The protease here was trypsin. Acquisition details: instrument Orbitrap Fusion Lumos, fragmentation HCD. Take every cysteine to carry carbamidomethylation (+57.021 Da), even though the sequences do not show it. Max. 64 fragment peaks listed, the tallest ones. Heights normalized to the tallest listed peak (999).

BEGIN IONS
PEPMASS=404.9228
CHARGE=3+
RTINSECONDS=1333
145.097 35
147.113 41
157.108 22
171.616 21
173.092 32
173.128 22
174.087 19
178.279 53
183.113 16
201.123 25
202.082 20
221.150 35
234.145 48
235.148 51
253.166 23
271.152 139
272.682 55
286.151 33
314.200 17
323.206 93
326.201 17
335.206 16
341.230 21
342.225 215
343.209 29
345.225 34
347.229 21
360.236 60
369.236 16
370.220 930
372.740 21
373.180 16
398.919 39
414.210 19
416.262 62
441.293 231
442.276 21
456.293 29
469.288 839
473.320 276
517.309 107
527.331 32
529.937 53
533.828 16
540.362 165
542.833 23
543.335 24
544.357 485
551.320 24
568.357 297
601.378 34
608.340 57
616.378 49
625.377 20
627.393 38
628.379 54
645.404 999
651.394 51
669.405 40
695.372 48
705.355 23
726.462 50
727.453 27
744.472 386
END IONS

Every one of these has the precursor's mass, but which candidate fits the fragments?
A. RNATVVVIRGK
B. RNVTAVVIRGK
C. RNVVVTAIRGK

Final answer: C, RNVVVTAIRGK. Matched b and y fragment ions: 5 for A, 6 for B and 17 for C.

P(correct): 99%
Fragment annotation: 145.097 -> TA-CO internal; 147.113 -> y1; 173.092 -> TA internal; 173.128 -> VT-CO internal; 183.113 -> VT-H2O internal; 201.123 -> VT internal; 235.148 -> b4^2; 271.152 -> b2; 272.682 -> y5^2; 314.200 -> y6-H2O^2; 323.206 -> y6^2; 326.201 -> b6-H2O^2; 335.206 -> b6^2; 341.230 -> AIR internal; 342.225 -> a3; 343.209 -> y3-NH3; 360.236 -> y3; 370.220 -> b3; 372.740 -> y7^2; 398.919 -> prec-H2O^3; 441.293 -> a4; 442.276 -> TAIR internal; 456.293 -> y4-NH3; 469.288 -> b4; 473.320 -> y4; 527.331 -> y5-NH3; 533.828 -> b10^2; 540.362 -> a5; 544.357 -> y5; 568.357 -> b5; 627.393 -> y6-H2O; 628.379 -> y6-NH3; 645.404 -> y6; 651.394 -> b6-H2O; 669.405 -> b6; 726.462 -> y7-H2O; 727.453 -> y7-NH3; 744.472 -> y7